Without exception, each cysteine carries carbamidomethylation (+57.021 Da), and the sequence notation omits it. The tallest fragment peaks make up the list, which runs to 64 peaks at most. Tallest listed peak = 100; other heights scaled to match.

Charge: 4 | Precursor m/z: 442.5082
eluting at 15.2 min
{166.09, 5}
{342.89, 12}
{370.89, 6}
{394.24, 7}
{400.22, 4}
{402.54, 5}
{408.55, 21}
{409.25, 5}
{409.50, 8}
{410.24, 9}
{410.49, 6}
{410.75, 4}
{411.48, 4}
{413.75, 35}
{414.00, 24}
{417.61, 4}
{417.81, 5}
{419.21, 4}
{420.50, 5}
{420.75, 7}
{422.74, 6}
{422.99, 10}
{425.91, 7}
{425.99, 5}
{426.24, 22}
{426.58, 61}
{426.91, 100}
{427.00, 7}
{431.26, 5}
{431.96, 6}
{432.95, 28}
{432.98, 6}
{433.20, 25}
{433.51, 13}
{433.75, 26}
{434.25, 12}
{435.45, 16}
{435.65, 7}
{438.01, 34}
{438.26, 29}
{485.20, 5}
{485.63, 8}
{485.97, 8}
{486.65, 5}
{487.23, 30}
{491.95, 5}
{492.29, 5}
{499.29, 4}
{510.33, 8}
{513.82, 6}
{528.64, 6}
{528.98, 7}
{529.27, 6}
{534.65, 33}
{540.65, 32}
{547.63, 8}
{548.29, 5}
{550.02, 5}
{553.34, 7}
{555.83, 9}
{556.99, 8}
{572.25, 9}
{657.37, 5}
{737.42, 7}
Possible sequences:
1. DARSVKIKKTGSTTKF	80%
Matched peaks:
y1	166.09
y9^2	499.29
y10^2	555.83
y10^3	370.89
y15^4	413.75
b5	529.27
b6	657.37
b9^2	513.82
b9^3	342.89
b14^2	737.42
b14^3	491.95
b15^3	534.65
precursor-H2O^4	438.01
precursor-NH3^4	438.26
y15^4 iso1	414.00
b14^3 iso1	492.29

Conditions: Organism of origin: Chlamydomonas reinhardtii. Co-fractionation and crosslinking mass spectrometry to discover conserved protein complexes in Chlamydomonas reinhardtii. A native cell extract was separated by size exclusion chromatography. Each fraction was crosslinked with DSSO and digested with trypsin or chymotrypsin, and each digest was run twice. The sample: run type: fraction series; strain: UTEX 90; material: whole-cell native extract; treatment: DSSO crosslinking (0.5 mM, 1 hour); extract: size exclusion chromatography fraction of native extract; fraction: SEC fraction 6. Protease: chymotrypsin. The peptide ions were fragmented by CID; the mass spectrometer was Orbitrap Fusion Lumos.